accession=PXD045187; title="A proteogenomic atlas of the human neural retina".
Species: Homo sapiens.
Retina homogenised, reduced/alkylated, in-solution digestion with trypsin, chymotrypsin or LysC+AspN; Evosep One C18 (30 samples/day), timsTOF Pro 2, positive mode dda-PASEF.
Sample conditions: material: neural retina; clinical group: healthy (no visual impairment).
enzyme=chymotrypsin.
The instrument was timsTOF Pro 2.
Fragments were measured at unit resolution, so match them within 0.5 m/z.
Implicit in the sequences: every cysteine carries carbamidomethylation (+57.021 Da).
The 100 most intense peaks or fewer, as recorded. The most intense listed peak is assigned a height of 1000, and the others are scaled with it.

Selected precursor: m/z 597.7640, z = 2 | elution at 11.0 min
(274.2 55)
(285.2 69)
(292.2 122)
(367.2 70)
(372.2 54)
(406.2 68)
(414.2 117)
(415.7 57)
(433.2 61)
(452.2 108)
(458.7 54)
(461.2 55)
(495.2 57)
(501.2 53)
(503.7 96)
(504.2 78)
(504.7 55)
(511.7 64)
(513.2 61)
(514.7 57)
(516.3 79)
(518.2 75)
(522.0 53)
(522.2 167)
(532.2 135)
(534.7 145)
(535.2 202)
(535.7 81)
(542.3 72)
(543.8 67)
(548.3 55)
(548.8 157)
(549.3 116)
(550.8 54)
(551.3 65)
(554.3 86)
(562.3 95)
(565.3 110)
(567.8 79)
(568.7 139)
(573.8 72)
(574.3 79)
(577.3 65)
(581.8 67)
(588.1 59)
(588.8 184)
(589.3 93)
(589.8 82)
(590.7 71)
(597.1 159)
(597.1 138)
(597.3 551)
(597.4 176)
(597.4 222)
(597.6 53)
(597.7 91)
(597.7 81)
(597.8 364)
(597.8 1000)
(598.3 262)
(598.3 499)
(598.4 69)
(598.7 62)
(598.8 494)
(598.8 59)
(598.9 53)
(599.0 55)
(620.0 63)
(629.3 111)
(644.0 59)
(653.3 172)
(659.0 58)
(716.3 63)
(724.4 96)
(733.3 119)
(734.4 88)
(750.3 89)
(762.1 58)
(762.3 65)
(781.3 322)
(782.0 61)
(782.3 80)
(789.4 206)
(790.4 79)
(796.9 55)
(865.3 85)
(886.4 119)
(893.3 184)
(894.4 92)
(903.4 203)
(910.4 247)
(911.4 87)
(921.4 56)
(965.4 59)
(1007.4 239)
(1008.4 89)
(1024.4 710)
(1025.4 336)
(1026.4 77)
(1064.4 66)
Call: AVNEKSCNCL (near certain)
Mods: only the fixed ones | Molecular formula: C46H79N15O18S2 | Mass error: -2.9 ppm | Intensity explained: 31% | Backbone bonds with an ion: 8 of 9 | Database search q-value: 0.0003 | Organism: Homo sapiens | Precursor neutral mass: 1193.513 Da | Specificity: one end was not made by the enzyme
Fragment ions: 274.2 y2-H2O, 285.2 b3, 292.2 y2, 406.2 y3, 414.2 b4, 542.3 b5, 548.3 y4-H2O, 562.3 y9 2+, 588.8 parent-H2O 2+, 629.3 b6, 653.3 y5, 781.3 y6, 789.4 b7, 790.4 b7 isotope, 886.4 b8-NH3, 893.3 y7-NH3, 894.4 y7-NH3 isotope, 903.4 b8, 910.4 y7, 911.4 y7 isotope, 1007.4 y8-NH3, 1008.4 y8-NH3 isotope, 1024.4 y8, 1025.4 y8 isotope